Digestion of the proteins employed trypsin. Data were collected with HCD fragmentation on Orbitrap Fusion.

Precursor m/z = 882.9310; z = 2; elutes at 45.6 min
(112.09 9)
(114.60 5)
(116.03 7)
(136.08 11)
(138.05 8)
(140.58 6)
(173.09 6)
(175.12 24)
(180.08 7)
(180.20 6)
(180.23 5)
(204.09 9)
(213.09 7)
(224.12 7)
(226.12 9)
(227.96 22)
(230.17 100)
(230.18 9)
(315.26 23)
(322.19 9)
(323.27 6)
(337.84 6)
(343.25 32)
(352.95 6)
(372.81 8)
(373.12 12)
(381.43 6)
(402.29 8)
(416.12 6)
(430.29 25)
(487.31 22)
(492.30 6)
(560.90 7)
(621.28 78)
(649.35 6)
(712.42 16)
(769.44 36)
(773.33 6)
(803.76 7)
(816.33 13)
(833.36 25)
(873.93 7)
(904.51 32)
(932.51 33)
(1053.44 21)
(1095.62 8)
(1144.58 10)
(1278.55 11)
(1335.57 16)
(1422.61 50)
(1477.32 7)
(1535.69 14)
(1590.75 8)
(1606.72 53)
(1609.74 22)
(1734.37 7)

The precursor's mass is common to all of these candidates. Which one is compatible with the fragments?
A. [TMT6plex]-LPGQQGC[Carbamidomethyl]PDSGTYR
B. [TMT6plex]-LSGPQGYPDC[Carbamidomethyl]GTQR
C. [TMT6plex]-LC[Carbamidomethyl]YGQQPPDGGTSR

Answer: B

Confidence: 99%
Assignments: tag ion = 230.17; y5 = 621.28; y13 = 1422.61; b6 = 769.44; b7 = 932.51; b1 = 343.25; a7 = 904.51; b2 = 430.29; y7 = 833.36; y1 = 175.12; a1 = 315.26; b3 = 487.31; y9 = 1053.44; b5 = 712.42; y12 = 1335.57; y7-NH3 = 816.33; int(PDC[Carbamidomethyl]) = 373.12; y11 = 1278.55; imm. Y = 136.08; b9 = 1144.58; int(PQ) = 226.12; imm. R-NH3 = 112.09; b13 = 1590.75; a2 = 402.29; int(PD) = 213.09; precursor-H2O++ = 873.93